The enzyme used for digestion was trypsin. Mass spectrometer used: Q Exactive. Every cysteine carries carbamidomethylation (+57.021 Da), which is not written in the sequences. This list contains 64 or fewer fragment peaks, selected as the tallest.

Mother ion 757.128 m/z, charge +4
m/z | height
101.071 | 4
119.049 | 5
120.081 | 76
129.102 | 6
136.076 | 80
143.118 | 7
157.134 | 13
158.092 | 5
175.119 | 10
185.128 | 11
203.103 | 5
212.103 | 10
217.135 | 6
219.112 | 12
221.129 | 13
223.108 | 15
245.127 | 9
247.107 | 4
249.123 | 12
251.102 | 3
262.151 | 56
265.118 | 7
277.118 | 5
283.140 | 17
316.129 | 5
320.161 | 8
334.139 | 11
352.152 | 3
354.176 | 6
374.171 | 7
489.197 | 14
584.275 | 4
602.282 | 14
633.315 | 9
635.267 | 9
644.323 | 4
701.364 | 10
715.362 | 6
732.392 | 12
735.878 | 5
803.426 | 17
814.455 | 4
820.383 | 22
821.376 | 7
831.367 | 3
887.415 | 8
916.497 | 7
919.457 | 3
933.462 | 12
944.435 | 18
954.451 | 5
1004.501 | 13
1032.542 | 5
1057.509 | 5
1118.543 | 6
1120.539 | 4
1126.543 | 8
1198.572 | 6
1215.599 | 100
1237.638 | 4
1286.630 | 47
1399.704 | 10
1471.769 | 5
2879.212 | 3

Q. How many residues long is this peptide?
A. Number of residues: 28.

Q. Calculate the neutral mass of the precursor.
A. Neutral mass: 3024.483 Da; formula: (m/z − 1.00728) × 4.

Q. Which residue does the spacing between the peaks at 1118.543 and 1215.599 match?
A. A gap of 97.056 fits proline (P), residue mass 97.053.

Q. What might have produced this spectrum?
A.
* LPFEDIGDGISYTFAIAPNALGKEEDSR (prob. 0.99)

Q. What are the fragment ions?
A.
F immonium 120.081
Y immonium 136.076
internal AI-CO 157.134
y_1-NH3 158.092
y_1 175.119
internal AI 185.128
internal PN 212.103
internal FA 219.112
internal TF-CO 221.129
internal SY-CO 223.108
y_2-NH3 245.127
internal YT-H2O 247.107
internal TF 249.123
internal SY 251.102
y_2 262.151
internal YT 265.118
internal FE 277.118
internal APN 283.140
internal TFA 320.161
internal SYT-H2O 334.139
internal SYT 352.152
internal APNA 354.176
internal PFE 374.171
y_4-NH3 489.197
b_5-H2O 584.275
b_5 602.282
y_5 635.267
b_6 715.362
y_14²⁺ 735.878
y_7 820.383
b_8 887.415
y_8 933.462
b_9 944.435
y_9 1004.501
b_10 1057.509
y_10 1118.543
b_11-H2O 1126.543
y_11-NH3 1198.572
y_11 1215.599
y_12 1286.630
y_13 1399.704

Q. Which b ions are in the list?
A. b5, b6, b8, b9 and b10.

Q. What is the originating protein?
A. Formate acetyltransferase (pflB, A0AAE6IX37, Treponema phagedenis), residues 645 to 672.

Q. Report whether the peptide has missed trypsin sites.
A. 1 in total, after K23.

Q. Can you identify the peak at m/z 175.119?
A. m/z 175.119 is y_1: the last residue (R), charge 1+.